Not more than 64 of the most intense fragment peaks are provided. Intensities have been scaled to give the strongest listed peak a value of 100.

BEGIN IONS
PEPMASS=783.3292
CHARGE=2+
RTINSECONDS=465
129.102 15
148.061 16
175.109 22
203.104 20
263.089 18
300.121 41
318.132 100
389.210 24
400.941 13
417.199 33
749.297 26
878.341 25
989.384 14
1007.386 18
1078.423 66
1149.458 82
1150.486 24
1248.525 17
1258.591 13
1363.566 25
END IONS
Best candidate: TTDVAAEEKN(+0.98)GADDE
ID confidence: 0.95
Mods: deamidation on N10 | Elemental formula: C61H96N16O32 | Precursor error: +4.0 ppm | Cleavages seen: 9 of 14 | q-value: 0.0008 | From protein: GCN5-related N-acetyltransferase = DSM 18033 (DEACI_0344, A0A8S0W9B5) | Location: 161-175 | Taxon: Acididesulfobacillus acetoxydans | Stretches of unproven order: K9-D13
Identified fragments: 148.06: y1, 175.11: a2, 203.10: b2, 263.09: y2, 300.12: b3-H2O, 318.13: b3, 417.20: b4, 749.30: y7, 878.34: y8, 989.38: y9-H2O, 1007.39: y9, 1078.42: y10, 1149.46: y11, 1248.53: y12, 1363.57: y13

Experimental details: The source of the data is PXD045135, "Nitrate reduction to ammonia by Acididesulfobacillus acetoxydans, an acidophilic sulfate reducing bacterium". The specimen is from Acididesulfobacillus acetoxydans. Recorded for this sample: strain: DSM 29876; material: cells; medium: anoxic basal medium with glycerol and yeast extract; time: mid-exponential phase; treatment: sulfate as electron acceptor (20 mM sulfate). Cleaved with trypsin. Instrument: Orbitrap Exploris 480; fragmentation: HCD.